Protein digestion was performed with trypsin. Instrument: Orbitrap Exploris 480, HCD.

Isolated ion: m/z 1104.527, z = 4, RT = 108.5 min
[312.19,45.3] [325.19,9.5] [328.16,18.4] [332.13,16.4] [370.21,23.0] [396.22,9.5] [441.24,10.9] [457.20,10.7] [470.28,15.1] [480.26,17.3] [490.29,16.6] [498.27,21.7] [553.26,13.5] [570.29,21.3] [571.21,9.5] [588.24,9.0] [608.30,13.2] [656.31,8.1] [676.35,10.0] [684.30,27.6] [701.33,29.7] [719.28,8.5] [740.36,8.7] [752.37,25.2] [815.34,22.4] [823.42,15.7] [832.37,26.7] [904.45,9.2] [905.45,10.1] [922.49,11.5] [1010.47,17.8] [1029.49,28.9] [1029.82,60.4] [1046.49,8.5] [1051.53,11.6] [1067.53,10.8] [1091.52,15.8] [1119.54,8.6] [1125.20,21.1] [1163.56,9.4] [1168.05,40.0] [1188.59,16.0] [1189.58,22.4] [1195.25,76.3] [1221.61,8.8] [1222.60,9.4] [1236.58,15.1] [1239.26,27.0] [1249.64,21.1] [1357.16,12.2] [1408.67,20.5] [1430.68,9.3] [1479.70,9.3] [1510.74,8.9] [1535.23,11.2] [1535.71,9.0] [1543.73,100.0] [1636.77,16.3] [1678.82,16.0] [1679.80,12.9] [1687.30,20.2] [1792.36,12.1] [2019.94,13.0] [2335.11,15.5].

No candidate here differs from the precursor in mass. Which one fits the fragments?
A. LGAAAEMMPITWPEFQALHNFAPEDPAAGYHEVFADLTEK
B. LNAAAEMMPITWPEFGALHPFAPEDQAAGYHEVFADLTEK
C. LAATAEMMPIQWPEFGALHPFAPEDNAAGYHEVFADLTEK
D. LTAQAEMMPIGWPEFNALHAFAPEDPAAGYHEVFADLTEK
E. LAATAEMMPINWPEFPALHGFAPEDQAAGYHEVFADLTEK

Answer: B
Count of matched b and y ions: 10 for A, 31 for B, 11 for C, 16 for D and 19 for E.

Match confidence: very strong, 99%
Peak assignments: y4 490.29; y6 676.35; y7 823.42; y8 922.49; y9 1051.53; y10 1188.59; y12 1408.67; y13 1479.70; y13(2+) 740.36; y15 1678.82; y18 2019.94; y18(2+) 1010.47; y20(2+) 1119.54; y21 2335.11; y21(2+) 1168.05; y22(2+) 1236.58; y25(2+) 1357.16; y26(2+) 1430.68; y28(2+) 1543.73; y28(3+) 1029.49; y29(2+) 1636.77; y29(3+) 1091.52; y30(2+) 1687.30; y30(3+) 1125.20; y32(2+) 1792.36; y32(3+) 1195.25; b4 370.21; b5 441.24; b6 570.29; b7 701.33; b8 832.37; y8-NH3 905.45; y28-NH3(2+) 1535.23; b6-NH3 553.26; b7-NH3 684.30; b8-NH3 815.34; b22-H2O(2+) 1189.58; internal PIT 312.19; internal NAAA 328.16; internal AEM 332.13; internal PITW 498.27; y28(3+) M+1 1029.82